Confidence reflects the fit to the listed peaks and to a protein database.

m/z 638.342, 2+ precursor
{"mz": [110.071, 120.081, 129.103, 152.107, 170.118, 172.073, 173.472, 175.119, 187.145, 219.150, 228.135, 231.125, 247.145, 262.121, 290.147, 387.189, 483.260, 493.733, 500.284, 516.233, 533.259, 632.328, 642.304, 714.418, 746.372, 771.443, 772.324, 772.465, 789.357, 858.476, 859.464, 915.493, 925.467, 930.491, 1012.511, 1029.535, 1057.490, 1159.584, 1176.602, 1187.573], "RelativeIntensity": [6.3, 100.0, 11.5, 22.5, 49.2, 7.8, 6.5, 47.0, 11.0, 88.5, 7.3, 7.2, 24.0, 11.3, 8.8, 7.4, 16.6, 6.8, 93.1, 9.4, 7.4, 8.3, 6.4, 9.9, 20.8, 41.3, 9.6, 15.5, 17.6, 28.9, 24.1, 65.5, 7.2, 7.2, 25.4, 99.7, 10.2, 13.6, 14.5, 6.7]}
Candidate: VFNGSGK(hib)PIDR
Match confidence: 90%
Elemental formula: C56H90N16O18; Theoretical neutral mass: 1274.6619 Da; Backbone bonds with an ion: 9 of 10; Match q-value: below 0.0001; Source protein: V-type proton ATPase subunit B, brain isoform (Atp6v1b2, P62814); Location: 131-141; Protein's organism: Mus musculus; Order not shown by the fragments: P8-I9
Fragment matches: 175.119 -> y(1) | 290.147 -> y(2) | 500.284 -> y(4) | 714.418 -> y(5) | 771.443 -> y(6) | 858.476 -> y(7) | 915.493 -> y(8) | 1029.535 -> y(9) | 1176.602 -> y(10) | 247.145 -> b(2) | 483.260 -> y(4)-NH3 | 1012.511 -> y(9)-NH3 | 1159.584 -> y(10)-NH3 | 219.150 -> a(2) | 172.073 -> int(NG) | 262.121 -> int(FN) | 120.081 -> Imm-F

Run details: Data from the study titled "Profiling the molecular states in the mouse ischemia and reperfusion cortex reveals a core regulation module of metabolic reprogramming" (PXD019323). Sample species: Mus musculus. The digest was prepared with trypsin. Acquisition: HCD on Q Exactive Plus.